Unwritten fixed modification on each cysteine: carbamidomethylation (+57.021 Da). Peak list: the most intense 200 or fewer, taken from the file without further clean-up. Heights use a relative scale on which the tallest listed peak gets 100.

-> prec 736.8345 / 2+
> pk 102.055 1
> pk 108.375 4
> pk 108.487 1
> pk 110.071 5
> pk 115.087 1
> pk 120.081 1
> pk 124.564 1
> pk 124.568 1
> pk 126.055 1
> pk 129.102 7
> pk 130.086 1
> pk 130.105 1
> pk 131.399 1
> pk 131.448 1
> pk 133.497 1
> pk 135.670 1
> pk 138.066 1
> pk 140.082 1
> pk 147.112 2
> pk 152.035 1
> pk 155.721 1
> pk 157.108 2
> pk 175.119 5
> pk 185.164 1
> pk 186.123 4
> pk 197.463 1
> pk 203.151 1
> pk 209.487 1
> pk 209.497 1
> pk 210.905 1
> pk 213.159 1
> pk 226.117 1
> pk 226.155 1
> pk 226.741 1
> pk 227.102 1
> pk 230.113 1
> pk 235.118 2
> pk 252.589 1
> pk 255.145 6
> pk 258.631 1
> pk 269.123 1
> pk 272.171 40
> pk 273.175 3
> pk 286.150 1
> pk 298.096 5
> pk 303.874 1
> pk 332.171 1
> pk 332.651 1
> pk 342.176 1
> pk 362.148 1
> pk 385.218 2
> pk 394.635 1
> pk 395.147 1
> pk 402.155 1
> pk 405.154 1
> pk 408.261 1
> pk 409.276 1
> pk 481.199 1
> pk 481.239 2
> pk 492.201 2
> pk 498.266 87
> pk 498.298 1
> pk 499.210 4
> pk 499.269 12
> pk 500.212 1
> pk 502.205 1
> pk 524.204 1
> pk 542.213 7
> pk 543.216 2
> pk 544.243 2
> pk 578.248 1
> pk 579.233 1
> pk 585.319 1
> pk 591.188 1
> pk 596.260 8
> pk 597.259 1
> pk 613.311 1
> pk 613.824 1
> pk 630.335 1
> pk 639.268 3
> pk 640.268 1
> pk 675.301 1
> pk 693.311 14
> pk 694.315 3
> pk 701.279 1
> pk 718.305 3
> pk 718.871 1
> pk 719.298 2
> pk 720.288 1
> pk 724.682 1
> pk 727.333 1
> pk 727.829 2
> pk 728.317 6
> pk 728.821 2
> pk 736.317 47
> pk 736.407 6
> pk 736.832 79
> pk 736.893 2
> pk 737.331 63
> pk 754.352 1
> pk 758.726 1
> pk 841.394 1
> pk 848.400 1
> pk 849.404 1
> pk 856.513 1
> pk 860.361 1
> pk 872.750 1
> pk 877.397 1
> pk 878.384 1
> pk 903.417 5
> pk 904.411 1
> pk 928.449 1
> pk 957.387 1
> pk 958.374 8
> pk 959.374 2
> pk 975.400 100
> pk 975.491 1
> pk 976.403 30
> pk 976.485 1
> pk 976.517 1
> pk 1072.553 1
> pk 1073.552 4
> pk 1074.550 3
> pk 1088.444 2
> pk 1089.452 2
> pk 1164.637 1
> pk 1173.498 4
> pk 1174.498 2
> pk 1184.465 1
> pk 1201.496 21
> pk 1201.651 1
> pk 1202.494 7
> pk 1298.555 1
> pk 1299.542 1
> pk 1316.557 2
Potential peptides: {"REVPMCSDPEPR": 0.90}
Modified residues: only the fixed ones
Chemical formula: C59H97N19O21S2
Bonds covered: 7 of 11
Protein's organism: Homo sapiens
Neutral mass: 1471.654 Da
Ion assignments: 102.055 is imm(E); 157.108 is y1-H2O; 175.119 is y1; 227.102 is int(PE); 255.145 is y2-NH3; 269.123 is b2-NH3; 272.171 is y2; 273.175 is y2 13C; 286.150 is b2; 385.218 is b3; 481.239 is y4-NH3; 498.266 is y4; 499.269 is y4 13C; 585.319 is a5; 591.188 is int(PMCSD); 613.311 is b5; 727.829 is precursor-H2O(2+); 728.317 is precursor-NH3(2+); 728.821 is precursor-NH3(2+) 13C; 736.832 is precursor(2+); 737.331 is precursor(2+) 13C; 957.387 is b8-H2O; 958.374 is b8-NH3; 959.374 is b8-NH3 13C; 975.400 is b8; 976.403 is b8 13C; 1088.444 is y9; 1089.452 is y9 13C; 1173.498 is a10; 1174.498 is a10 13C; 1184.465 is b10-NH3; 1201.496 is b10; 1202.494 is b10 13C; 1298.555 is b11; 1299.542 is y11-NH3; 1316.557 is y11

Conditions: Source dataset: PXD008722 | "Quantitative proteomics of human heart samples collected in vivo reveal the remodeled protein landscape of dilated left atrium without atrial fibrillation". This sample is of Homo sapiens origin. Recorded for this sample: material: right atrium biopsy; clinical group: mitral valve regurgitation; fraction: 9. Proteins were subjected to digestion with trypsin. Instrument: Q Exactive, HCD.